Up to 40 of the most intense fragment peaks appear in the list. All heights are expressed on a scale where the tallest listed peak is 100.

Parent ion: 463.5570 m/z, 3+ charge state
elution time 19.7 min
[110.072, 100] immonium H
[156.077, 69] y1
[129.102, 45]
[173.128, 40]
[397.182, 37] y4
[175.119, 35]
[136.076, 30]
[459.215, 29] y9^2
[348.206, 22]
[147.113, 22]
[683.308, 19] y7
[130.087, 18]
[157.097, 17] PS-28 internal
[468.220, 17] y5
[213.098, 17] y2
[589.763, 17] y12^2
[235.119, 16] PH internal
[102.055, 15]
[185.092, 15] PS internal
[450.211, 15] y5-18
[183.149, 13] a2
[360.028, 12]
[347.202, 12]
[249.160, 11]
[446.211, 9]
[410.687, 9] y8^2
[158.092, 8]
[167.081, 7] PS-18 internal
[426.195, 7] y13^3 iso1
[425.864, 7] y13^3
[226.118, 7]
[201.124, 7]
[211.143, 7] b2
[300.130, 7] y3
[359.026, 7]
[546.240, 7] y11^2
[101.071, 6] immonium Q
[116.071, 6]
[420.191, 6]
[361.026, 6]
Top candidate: LPSSSPHSQAPSGH
Confidence: confident
Modified residues: none
Calculated mass: 1387.6480 Da
Share of listed intensity explained: 58%
Termini: one end was not made by the enzyme

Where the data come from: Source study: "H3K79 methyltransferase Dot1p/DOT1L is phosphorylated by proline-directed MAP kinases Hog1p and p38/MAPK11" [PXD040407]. The sample derives from Saccharomyces cerevisiae. The study maps sites on the H3K79 methyltransferase Dot1p that are phosphorylated by the MAP kinase Hog1p, using in vitro kinase assays with dead-kinase controls (Hog1p-K52R, Hog1p-D144A) to rule out co-purified kinases. This entry holds one run: Dot1p purified from a yeast hog1 slt2 double-knockout strain. Peptides analysed by nano-LC-MS/MS with HCD on an Orbitrap (Q Exactive). The sample: material: purified Dot1p protein (gel band). Digested with trypsin. The mass spectrometer was Q Exactive HF.